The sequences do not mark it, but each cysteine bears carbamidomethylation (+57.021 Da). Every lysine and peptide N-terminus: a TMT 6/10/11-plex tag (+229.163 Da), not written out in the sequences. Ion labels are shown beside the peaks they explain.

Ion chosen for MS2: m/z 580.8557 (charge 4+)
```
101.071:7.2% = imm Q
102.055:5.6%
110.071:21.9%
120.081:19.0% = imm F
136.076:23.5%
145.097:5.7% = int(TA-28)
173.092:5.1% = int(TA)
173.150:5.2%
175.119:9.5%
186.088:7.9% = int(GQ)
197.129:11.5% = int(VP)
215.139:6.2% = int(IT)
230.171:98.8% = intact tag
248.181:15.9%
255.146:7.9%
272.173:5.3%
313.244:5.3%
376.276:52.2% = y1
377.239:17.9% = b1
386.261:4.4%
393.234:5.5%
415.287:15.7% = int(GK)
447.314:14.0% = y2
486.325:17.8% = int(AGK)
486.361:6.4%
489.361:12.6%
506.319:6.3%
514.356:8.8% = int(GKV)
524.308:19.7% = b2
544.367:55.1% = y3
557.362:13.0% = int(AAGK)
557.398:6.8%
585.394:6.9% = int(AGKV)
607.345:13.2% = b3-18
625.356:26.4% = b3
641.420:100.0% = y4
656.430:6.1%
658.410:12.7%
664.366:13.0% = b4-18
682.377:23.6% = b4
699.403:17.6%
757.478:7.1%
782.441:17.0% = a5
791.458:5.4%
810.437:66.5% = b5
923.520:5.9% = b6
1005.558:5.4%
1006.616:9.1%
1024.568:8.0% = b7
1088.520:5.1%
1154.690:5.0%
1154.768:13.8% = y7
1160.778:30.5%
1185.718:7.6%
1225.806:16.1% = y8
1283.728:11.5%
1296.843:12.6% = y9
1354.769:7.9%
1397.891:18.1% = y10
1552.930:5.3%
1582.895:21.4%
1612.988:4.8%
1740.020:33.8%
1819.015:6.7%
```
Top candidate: FFTGQITAAGKVPPAK
How sure: 99%
Next best: -
Mass error: +0.6 ppm; Matched intensity: 68%; Bond coverage: 13 of 15; Source protein: NAD(P) transhydrogenase, mitochondrial (NNT, Q13423); Residues: 214-229; Protein's organism: Homo sapiens; Neutral mass: 2319.394 Da; Order taken from the database: G10-V12

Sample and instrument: Species sampled: Homo sapiens. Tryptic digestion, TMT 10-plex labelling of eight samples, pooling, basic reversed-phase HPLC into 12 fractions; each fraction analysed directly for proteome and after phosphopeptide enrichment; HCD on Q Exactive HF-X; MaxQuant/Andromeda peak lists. Conditions of this sample: strain: iPSC line with NKX2-1 GFP and SFTPC tdTomato reporters; material: iPSC-derived alveolar epithelial type 2 cells; genotype: doxycycline-inducible KRAS G12D in AAVS1; extract: whole proteome; tmt mix: doxycycline vs vehicle. The enzyme used for digestion was trypsin. Instrument for these spectra: Q Exactive HF-X. Where isotope peaks gave a fragment's charge, it was converted to its singly charged m/z.